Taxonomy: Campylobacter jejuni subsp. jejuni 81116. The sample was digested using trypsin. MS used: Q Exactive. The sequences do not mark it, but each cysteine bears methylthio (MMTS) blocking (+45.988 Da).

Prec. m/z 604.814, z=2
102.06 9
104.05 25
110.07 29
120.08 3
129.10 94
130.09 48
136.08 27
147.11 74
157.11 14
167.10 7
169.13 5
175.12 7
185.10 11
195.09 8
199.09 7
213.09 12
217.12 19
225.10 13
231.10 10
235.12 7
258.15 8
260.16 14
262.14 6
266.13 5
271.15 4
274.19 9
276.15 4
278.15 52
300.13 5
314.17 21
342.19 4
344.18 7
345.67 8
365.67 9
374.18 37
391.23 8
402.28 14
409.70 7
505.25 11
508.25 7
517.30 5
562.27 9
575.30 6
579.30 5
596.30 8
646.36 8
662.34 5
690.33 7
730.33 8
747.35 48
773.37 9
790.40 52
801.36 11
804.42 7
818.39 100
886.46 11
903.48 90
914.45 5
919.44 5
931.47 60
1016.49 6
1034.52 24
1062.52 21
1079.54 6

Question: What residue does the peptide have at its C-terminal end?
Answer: Lysine, i.e. K.

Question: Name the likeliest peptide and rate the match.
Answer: {"RNAYGQGAIMK": "99%"}

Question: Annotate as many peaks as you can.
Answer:
b8 818.39
a9 903.48
y1 147.11
b9 931.47
y2 278.15
a8 790.40
y1-NH3 130.09
b7 747.35
b7^2+ 374.18
imm. Y 136.08
imm. M 104.05
a10 1034.52
b10 1062.52
b8-NH3 801.36
b4 505.25
b5 562.27
b7-NH3^2+ 365.67
precursor-NH3^2+ 596.30
b6^2+ 345.67
b7-NH3 730.33
b8^2+ 409.70
y7-NH3^2+ 344.18
b6 690.33
b9-NH3 914.45
a6 662.34
b3 342.19
b2 271.15

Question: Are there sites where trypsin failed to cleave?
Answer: After R1; 1 in total.

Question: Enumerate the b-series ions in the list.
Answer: b2, b3, b4, b5, b6, b7, b8, b9 and b10.

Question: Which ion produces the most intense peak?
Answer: m/z 818.39 represents b8, namely the first 8 residues (RNAYGQGA), charge 1+.

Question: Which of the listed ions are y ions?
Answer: y1 and y2.